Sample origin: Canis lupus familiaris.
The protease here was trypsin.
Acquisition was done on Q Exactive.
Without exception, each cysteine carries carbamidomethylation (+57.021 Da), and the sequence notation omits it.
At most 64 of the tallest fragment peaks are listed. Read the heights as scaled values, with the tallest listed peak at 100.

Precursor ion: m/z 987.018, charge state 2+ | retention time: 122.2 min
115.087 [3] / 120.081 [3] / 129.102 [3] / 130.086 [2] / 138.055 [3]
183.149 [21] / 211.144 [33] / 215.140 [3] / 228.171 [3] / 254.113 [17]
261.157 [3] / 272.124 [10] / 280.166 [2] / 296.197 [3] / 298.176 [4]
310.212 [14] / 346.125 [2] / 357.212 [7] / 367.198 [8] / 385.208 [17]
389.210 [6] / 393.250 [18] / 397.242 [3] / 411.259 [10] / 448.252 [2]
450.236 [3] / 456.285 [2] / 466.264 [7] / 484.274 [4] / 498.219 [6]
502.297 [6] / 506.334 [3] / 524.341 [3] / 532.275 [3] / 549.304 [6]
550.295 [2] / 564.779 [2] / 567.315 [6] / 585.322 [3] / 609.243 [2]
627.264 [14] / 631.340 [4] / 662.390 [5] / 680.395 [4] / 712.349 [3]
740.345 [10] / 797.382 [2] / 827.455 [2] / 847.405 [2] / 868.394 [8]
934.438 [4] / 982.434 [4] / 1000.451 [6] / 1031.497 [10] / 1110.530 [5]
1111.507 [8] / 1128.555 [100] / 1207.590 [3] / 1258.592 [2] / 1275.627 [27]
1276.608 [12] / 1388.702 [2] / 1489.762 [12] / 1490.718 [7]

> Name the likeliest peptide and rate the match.
SSPLVTLFPPSSEELGANK (confidence 99%)

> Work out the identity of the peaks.
y2 = 261.157 | y4 = 389.210 | y5 = 502.297 | y6 = 631.340 | y8 = 847.405 | y9 = 934.438 | y10 = 1031.497 | y11 = 1128.555 | y11(2+) = 564.779 | y12 = 1275.627 | y13 = 1388.702 | y14 = 1489.762 | b3 = 272.124 | b4 = 385.208 | b5 = 484.274 | b6 = 585.322 | y1-18 = 129.102 | y1-17 = 130.086 | y11-18 = 1110.530 | y11-17 = 1111.507 | y12-17 = 1258.592 | b3-18 = 254.113 | b4-18 = 367.198 | b5-18 = 466.264 | b6-18 = 567.315 | b7-18 = 680.395 | b8-18 = 827.455 | a4 = 357.212 | PL-28 internal = 183.149 | PL internal = 211.144 | TL internal = 215.140 | SPL-18 internal = 280.166 | SPL internal = 298.176 | PLV internal = 310.212 | SEE internal = 346.125 | SPLV internal = 397.242 | PLVT internal = 411.259 | PPSSE internal = 498.219 | PLVTL internal = 524.341 | PPSSEE internal = 627.264 | F immonium = 120.081

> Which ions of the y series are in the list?
y2, y4, y5, y6, y8, y9, y10, y11, y12, y13 and y14.

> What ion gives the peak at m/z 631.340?
Identity of m/z 631.340: y6 - the last 6 residues (ELGANK), charge 1+.

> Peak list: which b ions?
b3, b4, b5 and b6.